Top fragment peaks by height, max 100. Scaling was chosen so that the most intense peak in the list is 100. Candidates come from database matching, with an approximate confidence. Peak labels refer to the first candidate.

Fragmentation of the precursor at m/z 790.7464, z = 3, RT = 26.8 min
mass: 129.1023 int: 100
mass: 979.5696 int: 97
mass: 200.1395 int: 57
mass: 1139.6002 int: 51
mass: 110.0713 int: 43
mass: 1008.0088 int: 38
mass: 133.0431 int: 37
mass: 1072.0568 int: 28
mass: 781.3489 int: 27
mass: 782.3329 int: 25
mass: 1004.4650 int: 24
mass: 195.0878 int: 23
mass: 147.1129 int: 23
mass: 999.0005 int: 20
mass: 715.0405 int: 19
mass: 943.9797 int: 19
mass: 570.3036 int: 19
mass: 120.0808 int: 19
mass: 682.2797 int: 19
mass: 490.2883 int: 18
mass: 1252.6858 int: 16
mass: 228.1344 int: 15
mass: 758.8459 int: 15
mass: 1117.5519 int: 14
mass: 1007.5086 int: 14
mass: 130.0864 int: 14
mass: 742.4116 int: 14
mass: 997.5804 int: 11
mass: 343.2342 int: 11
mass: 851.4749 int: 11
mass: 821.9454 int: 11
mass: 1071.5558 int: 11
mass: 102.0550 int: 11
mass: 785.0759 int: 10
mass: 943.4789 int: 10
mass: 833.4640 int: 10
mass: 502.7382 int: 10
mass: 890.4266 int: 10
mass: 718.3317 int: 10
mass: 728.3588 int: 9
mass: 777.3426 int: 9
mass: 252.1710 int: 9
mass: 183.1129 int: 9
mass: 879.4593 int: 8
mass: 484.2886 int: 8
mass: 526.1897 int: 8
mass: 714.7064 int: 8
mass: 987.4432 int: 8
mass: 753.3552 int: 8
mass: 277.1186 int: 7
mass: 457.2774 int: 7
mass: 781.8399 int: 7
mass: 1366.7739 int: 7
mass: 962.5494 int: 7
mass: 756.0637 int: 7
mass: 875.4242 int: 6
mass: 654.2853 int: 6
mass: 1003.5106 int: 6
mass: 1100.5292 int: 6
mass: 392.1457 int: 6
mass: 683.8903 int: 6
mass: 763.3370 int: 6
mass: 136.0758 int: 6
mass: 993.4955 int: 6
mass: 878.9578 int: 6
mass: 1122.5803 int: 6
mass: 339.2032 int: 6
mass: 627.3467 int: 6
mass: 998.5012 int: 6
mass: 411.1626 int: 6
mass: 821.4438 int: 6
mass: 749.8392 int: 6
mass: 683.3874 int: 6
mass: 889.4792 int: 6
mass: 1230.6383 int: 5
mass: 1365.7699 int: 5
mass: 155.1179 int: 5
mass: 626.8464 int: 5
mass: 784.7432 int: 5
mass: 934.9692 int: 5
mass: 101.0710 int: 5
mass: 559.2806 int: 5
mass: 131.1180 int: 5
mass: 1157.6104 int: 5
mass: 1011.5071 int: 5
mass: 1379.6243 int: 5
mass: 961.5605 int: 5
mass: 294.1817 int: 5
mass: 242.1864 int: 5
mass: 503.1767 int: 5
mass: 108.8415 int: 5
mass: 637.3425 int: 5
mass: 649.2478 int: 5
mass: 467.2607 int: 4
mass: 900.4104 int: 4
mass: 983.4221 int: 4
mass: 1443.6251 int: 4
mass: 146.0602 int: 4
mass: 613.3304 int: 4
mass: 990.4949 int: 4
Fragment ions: none made
Candidates, best first: no peptide assigned
Measured neutral mass: 2369.217 Da

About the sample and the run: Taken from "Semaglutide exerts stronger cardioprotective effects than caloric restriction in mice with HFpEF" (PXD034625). This one is from Mus musculus. Aged female mice were fed a high-fat diet with angiotensin II infusion to model HFpEF, then treated with semaglutide, vehicle or pair feeding, and compared with chow controls. Left ventricle and plasma proteomes were measured. Digestion: trypsin. Fragmentation method: HCD.